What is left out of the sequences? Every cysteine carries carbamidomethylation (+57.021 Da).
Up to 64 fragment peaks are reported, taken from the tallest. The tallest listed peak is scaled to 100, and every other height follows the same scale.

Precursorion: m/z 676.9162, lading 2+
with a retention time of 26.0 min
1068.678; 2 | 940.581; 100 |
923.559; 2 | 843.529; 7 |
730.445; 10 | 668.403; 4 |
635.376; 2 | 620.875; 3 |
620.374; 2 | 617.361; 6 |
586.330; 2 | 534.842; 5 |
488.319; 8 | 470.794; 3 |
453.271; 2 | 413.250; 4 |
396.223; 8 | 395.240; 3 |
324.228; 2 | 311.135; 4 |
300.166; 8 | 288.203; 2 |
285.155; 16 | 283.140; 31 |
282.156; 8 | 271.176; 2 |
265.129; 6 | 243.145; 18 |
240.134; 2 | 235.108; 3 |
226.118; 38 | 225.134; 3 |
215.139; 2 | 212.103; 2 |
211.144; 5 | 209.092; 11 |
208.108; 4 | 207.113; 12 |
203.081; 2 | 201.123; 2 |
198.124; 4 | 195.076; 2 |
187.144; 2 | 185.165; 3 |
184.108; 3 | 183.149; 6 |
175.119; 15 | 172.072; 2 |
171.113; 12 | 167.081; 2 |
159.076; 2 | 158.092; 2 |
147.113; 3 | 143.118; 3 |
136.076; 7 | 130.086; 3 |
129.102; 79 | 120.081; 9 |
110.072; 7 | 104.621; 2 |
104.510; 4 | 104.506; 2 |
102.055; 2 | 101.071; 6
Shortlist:
  IGNKPILETVIR 99%
Calculated mass: 1351.8187 Da | Precursor mass error: -0.7 ppm | Intensity explained: 49% | Bond coverage: 10 of 11 | From protein: Nucleotidyl transferase (VSAL_I0167, B6EPC4) | Species: Aliivibrio salmonicida | Residues whose order the peaks leave open: T9-V10
Peak annotations: immonium E at 102.06 | a2 at 143.12 | y1-NH3 at 158.09 | b2 at 171.11 | GN internal at 172.07 | y1 at 175.12 | PI-CO internal at 183.15 | TV internal at 201.12 | PI internal at 211.14 | NK internal at 243.15 | y2-NH3 at 271.18 | b3 at 285.16 | y2 at 288.20 | GNK internal at 300.17 | PIL internal at 324.23 | b4-H2O at 395.24 | b4-NH3 at 396.22 | b4 at 413.25 | PILE internal at 453.27 | y8^2 at 470.79 | y4 at 488.32 | y9^2 at 534.84 | y5 at 617.36 | y11^2 at 620.37 | y11^2 13C at 620.88 | prec-NH3^2 at 668.40 | y6 at 730.45 | y7 at 843.53 | y8-NH3 at 923.56 | y8 at 940.58 | y9 at 1068.68

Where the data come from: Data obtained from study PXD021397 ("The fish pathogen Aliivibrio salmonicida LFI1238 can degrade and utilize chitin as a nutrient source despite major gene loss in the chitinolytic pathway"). Organism of origin: Aliivibrio salmonicida LFI1238. Experimental condition: strain: LFI1238; medium: minimal medium with 1% beta-chitin as sole carbon source; time: mid-exponential phase. Cleavage enzyme: trypsin. MS/MS on Q Exactive, fragmentation by HCD.